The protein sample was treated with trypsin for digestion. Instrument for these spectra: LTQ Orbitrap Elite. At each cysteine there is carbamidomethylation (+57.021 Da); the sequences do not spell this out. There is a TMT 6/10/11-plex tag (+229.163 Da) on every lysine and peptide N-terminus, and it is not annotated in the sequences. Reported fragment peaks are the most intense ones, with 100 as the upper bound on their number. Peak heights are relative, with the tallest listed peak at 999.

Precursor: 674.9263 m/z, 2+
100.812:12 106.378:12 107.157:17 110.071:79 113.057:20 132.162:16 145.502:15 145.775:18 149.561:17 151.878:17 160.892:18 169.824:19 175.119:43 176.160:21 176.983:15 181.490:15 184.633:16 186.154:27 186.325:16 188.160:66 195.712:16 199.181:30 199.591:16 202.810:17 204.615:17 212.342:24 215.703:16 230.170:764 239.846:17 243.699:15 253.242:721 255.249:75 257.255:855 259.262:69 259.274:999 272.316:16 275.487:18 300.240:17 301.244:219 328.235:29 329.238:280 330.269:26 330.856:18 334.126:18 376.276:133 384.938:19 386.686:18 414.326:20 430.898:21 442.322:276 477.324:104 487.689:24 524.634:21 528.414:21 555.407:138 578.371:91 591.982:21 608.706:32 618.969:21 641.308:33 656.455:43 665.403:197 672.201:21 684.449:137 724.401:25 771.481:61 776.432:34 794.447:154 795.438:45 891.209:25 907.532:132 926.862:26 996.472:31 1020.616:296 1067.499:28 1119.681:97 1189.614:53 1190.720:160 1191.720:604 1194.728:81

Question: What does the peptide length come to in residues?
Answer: Residue count: 8.

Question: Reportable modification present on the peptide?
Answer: No, there is none to report.

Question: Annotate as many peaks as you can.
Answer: y1 at 376.276, y2 at 477.324, y3 at 578.371, y4 at 665.403, y5 at 794.447, y6 at 907.532, y7 at 1020.616, b1 at 329.238, b2 at 442.322, b3 at 555.407, b4 at 684.449, b5 at 771.481, y5-18 at 776.432, a1 at 301.244, a2 at 414.326, a4 at 656.455, intact tag at 230.170

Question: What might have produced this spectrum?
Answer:
- VLLESTTK (99%)

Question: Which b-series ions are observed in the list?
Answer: b1, b2, b3, b4 and b5.

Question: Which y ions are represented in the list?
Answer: y1, y2, y3, y4, y5, y6 and y7.

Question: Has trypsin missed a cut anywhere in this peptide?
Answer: No missed sites.

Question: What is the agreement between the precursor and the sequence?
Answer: Using the theoretical m/z of 674.9262, one obtains an error of +0.1 ppm.